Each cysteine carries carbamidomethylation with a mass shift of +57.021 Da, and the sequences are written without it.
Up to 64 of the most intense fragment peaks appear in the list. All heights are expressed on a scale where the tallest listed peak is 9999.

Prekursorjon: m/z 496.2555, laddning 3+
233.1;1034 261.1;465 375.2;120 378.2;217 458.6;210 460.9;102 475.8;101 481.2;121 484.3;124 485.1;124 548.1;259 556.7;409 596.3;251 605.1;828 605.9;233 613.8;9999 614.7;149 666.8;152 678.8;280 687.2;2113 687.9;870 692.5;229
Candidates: {"LFNQNDSVK(+8)YDK(+8)": 0.90}
Elemental formula: C53[13C]12H99N13[15N]4O22
Monoisotopic mass: 1485.7435 Da
Precursor error: +0.8 ppm
Bonds covered: 4 of 11
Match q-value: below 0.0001
From protein: 5-methyltetrahydropteroyltriglutamate--homocysteine methyltransferase (metE, A6QE38)
Measured neutral mass: 1485.745 Da
Ion assignments: y6 2+ = 378.2 | y9 2+ = 556.7 | y10 2+ = 613.8 | y11 2+ = 687.2 | y11 3+ = 458.6 | b2 = 261.1 | a2 = 233.1 | y10-H2O 2+ or y10-NH3 2+ = 605.1

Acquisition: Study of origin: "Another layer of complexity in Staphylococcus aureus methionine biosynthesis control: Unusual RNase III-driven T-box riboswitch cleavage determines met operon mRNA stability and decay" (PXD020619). The material is from Staphylococcus aureus subsp. aureus str. Newman. Conditions of this sample: strain: Newman; material: cells; medium: chemically defined medium without methionine; treatment: methionine addition after methionine deprivation; dose: 10 mM methionine. Proteins were cut into peptides with trypsin. Fragment tolerance: 0.5 m/z.